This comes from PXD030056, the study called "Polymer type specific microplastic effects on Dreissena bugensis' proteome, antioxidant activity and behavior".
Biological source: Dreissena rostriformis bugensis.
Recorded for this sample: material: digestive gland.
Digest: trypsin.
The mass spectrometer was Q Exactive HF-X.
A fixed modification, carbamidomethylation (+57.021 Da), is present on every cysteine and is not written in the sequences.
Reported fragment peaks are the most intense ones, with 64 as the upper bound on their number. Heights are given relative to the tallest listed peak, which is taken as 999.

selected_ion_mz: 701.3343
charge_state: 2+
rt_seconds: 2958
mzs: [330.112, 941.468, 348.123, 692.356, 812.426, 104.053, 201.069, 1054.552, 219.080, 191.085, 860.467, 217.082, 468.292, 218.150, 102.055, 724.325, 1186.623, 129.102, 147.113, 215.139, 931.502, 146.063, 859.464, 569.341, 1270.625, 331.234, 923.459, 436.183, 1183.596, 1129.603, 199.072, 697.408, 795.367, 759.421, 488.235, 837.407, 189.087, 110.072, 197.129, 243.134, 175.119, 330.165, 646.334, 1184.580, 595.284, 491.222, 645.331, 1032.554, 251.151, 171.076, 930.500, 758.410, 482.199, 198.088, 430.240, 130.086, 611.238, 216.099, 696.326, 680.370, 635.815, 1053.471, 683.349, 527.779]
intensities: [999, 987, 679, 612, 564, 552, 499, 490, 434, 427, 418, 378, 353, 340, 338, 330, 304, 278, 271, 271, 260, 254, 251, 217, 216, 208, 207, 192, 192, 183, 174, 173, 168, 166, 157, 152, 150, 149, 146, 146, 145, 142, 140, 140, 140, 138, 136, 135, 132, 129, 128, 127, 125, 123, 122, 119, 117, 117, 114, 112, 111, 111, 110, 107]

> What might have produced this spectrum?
{"MSEIEDQTHLAK": 0.99}

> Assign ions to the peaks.
b3-H2O 330.11, y8 941.47, b3 348.12, y7 812.43, imm. M 104.05, b2-H2O 201.07, y9 1054.55, b2 219.08, a2 191.09, int SE 217.08, y4 468.29, y2 218.15, imm. E 102.06, y1-H2O 129.10, y1 147.11, int EI-CO 215.14, y5 569.34, y11 1270.63, y3 331.23, y8-H2O 923.46, y10 1183.60, int SE-H2O 199.07, int SE-CO 189.09, imm. H 110.07, int EI 243.13, int SEI 330.17, int HL 251.15, int DQTH 482.20, y1-NH3 130.09, y6-NH3 680.37, y11 2+ 635.82, y9 2+ 527.78

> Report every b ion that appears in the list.
b2 and b3.

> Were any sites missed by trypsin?
None were missed.

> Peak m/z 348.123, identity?
Peak at m/z 348.123, assigned b3: the first 3 residues (MSE), charge 1+.